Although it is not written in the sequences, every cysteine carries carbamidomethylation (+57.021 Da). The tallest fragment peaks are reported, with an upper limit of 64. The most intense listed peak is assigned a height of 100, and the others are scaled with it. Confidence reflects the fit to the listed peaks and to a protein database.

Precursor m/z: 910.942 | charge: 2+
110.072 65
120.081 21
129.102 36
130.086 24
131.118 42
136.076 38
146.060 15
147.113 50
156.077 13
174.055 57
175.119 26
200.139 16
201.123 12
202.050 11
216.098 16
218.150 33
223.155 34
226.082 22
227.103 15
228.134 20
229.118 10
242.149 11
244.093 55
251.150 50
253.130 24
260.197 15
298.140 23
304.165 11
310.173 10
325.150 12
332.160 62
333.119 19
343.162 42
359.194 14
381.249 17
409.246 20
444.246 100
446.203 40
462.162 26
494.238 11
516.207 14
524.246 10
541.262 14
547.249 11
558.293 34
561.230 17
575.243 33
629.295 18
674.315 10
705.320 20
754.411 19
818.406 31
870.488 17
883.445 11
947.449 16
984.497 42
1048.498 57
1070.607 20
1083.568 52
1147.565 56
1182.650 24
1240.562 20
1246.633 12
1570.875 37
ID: LW[Dioxidation]NEVVTELM[Oxidation]NPEAK
Estimated probability: 90%
PTMs: dioxidation on W2 and oxidation on M10 | Bond coverage: 12 of 14 | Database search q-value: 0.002 | Observed mass: 1819.869 Da
Peak annotations:
* 147.113 = y1+
* 218.150 = y2+
* 444.246 = y4+
* 558.293 = y5+
* 705.320 = y6+
* 818.406 = y7+
* 947.449 = y8+
* 1048.498 = y9+
* 1147.565 = y10+
* 1246.633 = y11+
* 332.160 = b2+
* 446.203 = b3+
* 575.243 = b4+
* 674.315 = b5+
* 129.102 = y1-H2O+
* 130.086 = y1-NH3+
* 200.139 = y2-H2O+
* 201.123 = y2-NH3+
* 541.262 = y5-NH3+
* 754.411 = y7-CH4SO+
* 984.497 = y9-CH4SO+
* 1083.568 = y10-CH4SO+
* 304.165 = a2+
* 547.249 = a4+
* 298.140 = int. PEA
* 325.150 = int. NEV-H2O
* 343.162 = int. NEV
* 462.162 = int. W[Dioxidation]NE
* 561.230 = int. W[Dioxidation]NEV

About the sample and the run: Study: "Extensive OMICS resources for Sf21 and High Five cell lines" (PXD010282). Species listed for the study: Spodoptera frugiperda and Trichoplusia ni. Recorded for this sample: strain: Sf21; material: cells; extract: tryptic peptides, high pH reversed-phase prefractionated; method: MaxQuant Andromeda peak list, HCD FTMS. enzyme=trypsin. Processing: isotope clusters collapsed and converted to charge 1; other peaks left as measured.